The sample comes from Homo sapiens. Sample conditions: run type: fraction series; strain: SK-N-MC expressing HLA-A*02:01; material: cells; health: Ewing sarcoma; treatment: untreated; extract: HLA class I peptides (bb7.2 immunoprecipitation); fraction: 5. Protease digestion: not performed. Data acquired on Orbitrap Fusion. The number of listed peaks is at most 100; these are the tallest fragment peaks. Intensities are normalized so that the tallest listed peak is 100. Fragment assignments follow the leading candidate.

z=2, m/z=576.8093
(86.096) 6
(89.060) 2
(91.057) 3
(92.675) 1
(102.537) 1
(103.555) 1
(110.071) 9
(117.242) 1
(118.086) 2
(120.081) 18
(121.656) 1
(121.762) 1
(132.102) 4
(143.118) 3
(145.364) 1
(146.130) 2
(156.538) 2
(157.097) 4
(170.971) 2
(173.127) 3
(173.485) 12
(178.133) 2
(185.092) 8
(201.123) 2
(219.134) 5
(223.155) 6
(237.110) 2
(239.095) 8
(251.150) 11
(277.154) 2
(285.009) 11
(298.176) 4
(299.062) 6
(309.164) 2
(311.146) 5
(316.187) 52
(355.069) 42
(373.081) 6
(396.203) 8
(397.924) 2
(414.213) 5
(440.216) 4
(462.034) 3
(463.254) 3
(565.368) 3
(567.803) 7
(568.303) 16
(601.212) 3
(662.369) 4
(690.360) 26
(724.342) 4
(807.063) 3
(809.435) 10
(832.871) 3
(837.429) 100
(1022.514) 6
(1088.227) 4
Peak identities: 86.096 -> imm L/I, 110.071 -> imm H, 120.081 -> imm F, 132.102 -> y1, 157.097 -> internal PS-CO, 185.092 -> internal PS, 201.123 -> y2-H2O, 219.134 -> y2, 223.155 -> a2, 251.150 -> b2, 277.154 -> internal LY, 298.176 -> y3-H2O, 316.187 -> y3, 396.203 -> b3-H2O, 414.213 -> b3, 440.216 -> internal LYY, 463.254 -> y4, 567.803 -> precursor-H2O^2+, 662.369 -> a5, 690.360 -> b5, 809.435 -> a6, 837.429 -> b6
Proposed sequence: HLYYLFPSL (99%)
PTMs: none; Bonds covered: 6 of 8; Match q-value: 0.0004; From protein: Ribonuclease 3 (DROSHA, Q9NRR4); Protein positions: 983-991; Organism: Homo sapiens; Observed mass: 1151.604 Da; Residues whose order the peaks leave open: H1-L2, Y4-L5